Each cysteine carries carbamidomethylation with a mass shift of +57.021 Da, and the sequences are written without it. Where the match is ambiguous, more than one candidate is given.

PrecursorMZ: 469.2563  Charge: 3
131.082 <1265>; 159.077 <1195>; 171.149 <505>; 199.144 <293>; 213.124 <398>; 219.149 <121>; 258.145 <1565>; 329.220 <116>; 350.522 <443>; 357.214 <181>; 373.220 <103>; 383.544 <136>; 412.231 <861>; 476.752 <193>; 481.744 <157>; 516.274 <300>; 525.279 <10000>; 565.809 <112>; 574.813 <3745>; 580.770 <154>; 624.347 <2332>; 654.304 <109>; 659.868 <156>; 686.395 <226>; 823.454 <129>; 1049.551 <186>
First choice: SAVVPEHGQKTPR (very high, 99%)
PTMs: none | Chemical formula: C60H100N20O19 | Theoretical neutral mass: 1404.7474 Da | Share of listed intensity explained: 94% | Cleavages seen: 8 of 12 | Residues whose order the peaks leave open: G8-K10, T11-R13
Peak labels: 131.082 a2; 159.077 b2; 171.149 int. VV-CO; 199.144 int. VV; 258.145 b3; 329.220 a4; 357.214 b4; 373.220 y3; 383.544 y10^3+; 412.231 y7^2+; 476.752 y8^2+; 516.274 y9-H2O^2+; 525.279 y9^2+; 565.809 y10-H2O^2+; 574.813 y10^2+; 624.347 y11^2+; 659.868 y12^2+; 686.395 y6; 823.454 y7; 1049.551 y9

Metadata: Experimental condition: run type: standard. Fragmentation type: HCD. The sample consists of synthetic peptides.